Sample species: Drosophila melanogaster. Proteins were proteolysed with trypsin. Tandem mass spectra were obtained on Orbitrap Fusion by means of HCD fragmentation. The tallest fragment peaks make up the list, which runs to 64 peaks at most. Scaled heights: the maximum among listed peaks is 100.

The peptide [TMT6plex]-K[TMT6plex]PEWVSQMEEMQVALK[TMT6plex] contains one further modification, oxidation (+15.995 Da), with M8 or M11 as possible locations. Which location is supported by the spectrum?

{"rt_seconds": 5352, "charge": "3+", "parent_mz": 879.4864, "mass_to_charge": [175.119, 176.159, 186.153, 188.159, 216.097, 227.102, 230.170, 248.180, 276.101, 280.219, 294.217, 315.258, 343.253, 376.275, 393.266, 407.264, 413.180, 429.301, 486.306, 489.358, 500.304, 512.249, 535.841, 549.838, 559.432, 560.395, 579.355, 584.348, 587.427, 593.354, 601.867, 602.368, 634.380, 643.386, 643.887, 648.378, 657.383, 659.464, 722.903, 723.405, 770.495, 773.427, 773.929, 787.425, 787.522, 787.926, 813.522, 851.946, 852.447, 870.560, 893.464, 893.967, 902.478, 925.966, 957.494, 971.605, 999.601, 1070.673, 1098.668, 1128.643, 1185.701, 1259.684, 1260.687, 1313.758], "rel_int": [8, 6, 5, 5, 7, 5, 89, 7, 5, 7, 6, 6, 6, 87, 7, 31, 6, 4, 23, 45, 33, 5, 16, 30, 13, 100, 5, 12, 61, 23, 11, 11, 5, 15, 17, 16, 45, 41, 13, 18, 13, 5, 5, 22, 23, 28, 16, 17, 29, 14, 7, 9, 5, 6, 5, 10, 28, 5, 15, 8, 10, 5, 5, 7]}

[TMT6plex]-K[TMT6plex]PEWVSQMEEM[Oxidation]QVALK[TMT6plex], modified at M11. With the modification on M11 there is a fit to b8²⁺ at 722.903, b9²⁺ at 787.425 and b10²⁺ at 851.946; with it on M8 there is not.

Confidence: 0.99
Identified fragments:
| m/z | ion |
|---|---|
| 216.10 | int. SQ |
| 227.10 | int. PE |
| 230.17 | whole tag |
| 276.10 | int. M[Oxidation]Q |
| 294.22 | b1²⁺ |
| 376.28 | y1 |
| 407.26 | b3²⁺ |
| 413.18 | int. PEW |
| 489.36 | y2 |
| 500.30 | b4²⁺ |
| 512.25 | int. PEWV |
| 549.84 | b5²⁺ |
| 559.43 | a1 |
| 560.40 | y3 |
| 584.35 | b6-H2O²⁺ |
| 587.43 | b1 |
| 593.35 | b6²⁺ |
| 648.38 | b7-H2O²⁺ |
| 657.38 | b7²⁺ |
| 659.46 | y4 |
| 722.90 | b8²⁺ |
| 723.41 | b8²⁺+i |
| 770.50 | y5-NH3 |
| 787.43 | b9²⁺ |
| 787.52 | y5 |
| 787.93 | b9²⁺+i |
| 813.52 | b3 |
| 851.95 | b10²⁺ |
| 852.45 | b10²⁺+i |
| 870.56 | y6-CH4SO |
| 971.61 | a4 |
| 999.60 | b4 |
| 1070.67 | a5 |
| 1098.67 | b5 |
| 1128.64 | y8-CH4SO |
| 1185.70 | b6 |
| 1259.68 | y9-CH4SO |
| 1260.69 | y9-CH4SO+i |
| 1313.76 | b7 |